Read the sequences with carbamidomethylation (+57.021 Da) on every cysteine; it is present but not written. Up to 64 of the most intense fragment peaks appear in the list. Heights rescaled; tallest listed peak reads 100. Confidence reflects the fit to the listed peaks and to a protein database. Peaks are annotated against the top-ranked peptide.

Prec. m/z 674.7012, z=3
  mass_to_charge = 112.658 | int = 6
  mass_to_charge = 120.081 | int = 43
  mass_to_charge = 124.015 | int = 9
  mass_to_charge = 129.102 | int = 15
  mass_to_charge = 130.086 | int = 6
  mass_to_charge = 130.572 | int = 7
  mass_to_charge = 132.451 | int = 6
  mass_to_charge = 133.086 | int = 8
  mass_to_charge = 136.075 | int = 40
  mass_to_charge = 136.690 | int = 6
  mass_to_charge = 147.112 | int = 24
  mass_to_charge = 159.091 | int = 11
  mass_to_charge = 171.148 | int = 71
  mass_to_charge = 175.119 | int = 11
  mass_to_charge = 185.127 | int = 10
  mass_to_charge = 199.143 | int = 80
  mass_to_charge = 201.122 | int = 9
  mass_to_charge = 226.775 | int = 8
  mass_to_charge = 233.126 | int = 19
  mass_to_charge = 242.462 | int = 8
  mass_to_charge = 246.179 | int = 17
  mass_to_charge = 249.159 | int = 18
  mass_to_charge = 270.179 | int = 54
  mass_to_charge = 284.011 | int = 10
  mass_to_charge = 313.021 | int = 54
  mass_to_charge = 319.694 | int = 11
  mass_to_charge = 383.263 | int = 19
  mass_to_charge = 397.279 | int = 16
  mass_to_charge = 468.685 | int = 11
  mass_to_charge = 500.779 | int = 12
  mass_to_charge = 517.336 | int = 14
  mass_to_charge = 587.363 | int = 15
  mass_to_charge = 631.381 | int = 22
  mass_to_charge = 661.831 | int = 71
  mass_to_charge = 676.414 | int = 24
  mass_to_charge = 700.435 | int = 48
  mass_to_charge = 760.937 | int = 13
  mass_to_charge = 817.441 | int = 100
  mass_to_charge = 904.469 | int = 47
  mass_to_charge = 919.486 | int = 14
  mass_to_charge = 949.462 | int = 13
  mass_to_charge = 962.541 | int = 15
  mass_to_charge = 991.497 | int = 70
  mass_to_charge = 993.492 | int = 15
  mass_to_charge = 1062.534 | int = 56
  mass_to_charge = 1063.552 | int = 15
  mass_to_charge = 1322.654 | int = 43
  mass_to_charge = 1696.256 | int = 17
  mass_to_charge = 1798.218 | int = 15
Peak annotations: 120.08 immonium F | 129.10 y1-H2O | 130.09 y1-NH3 | 136.08 immonium Y | 147.11 y1 | 171.15 a2 | 185.13 AL internal | 199.14 b2 | 246.18 y2 | 270.18 b3 | 383.26 b4 | 397.28 VALL internal | 517.34 y5 | 631.38 y6 | 661.83 y13++ | 700.44 b7 | 817.44 y8 | 904.47 y9 | 991.50 y10 | 1062.53 y11 | 1322.65 y13
Peptide call: VVALLGFPYASSGENTGIVK
Est. probability: 99%
Formula: C93H148N22O28
Intensity explained: 70%
Cleavages seen: 12 of 19
Protein match: Protein sel-1 homolog 3 (SEL1L3, Q68CR1)
Neutral mass: 2021.082 Da
Residues whose order the peaks leave open: L5-F7, P8-Y9, G13-E14, T16-I18

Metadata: Sample: Homo sapiens. Fragmented using HCD.